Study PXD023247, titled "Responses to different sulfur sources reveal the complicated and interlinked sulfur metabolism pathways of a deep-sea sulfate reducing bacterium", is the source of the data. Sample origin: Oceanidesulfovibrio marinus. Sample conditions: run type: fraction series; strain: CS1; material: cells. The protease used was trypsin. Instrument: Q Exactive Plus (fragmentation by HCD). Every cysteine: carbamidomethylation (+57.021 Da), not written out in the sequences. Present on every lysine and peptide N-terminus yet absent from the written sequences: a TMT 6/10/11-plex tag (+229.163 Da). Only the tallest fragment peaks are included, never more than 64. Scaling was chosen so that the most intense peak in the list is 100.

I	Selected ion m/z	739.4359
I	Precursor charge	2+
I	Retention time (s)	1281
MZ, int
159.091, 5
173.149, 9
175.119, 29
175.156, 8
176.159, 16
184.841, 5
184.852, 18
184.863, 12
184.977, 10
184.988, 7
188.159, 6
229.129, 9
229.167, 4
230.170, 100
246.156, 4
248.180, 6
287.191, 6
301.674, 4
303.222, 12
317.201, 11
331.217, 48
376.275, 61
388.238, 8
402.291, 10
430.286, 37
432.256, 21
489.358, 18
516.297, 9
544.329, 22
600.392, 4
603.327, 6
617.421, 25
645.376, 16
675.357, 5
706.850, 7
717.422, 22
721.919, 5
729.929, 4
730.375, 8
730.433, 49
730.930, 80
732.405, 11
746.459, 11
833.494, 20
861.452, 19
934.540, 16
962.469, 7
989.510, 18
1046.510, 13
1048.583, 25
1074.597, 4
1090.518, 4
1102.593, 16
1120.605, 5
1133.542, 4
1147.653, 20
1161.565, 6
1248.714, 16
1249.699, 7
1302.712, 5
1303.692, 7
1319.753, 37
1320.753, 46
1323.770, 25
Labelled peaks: intact tag at 230.17, parent-H2O(2+) M+1 at 730.93, y1 at 376.28, parent-H2O(2+) at 730.43, b1 at 331.22, b2 at 430.29, y7 at 1048.58, y3 at 617.42, b3 at 544.33, y8 at 1147.65, y5 at 833.49, b6 at 861.45, y2 at 489.36, b7 at 989.51, b4 at 645.38, b8 at 1102.59, y6 at 934.54, a1 at 303.22, b5 at 732.41, y4 at 746.46, a2 at 402.29, a8 at 1074.60, y3-NH3 at 600.39
Proposed sequence: TVNTSEQLK
Probability: 99%
Other candidates: n/a
Modified residues: only the fixed ones
Formula: C58[13C]8H114N14[15N]2O21
Calculated monoisotopic mass: 1476.8554 Da
Protein match: Probable periplasmic serine endoprotease DegP-like (DQK91_06545, A0A6P1ZJX4)
Protein positions: 65-73
Species: Oceanidesulfovibrio marinus
Measured neutral mass: 1476.857 Da
Residues the ladder does not order: none
Likely also present: SAQSQWESVAR/2 at m/z 739.38, with y1 at 175.12, y2 at 246.16, b2 at 388.24, y4 at 432.26, b3 at 516.30, b4 at 603.33, y8 at 962.47, b7 at 1046.51, b8 at 1133.54, y10 at 1161.57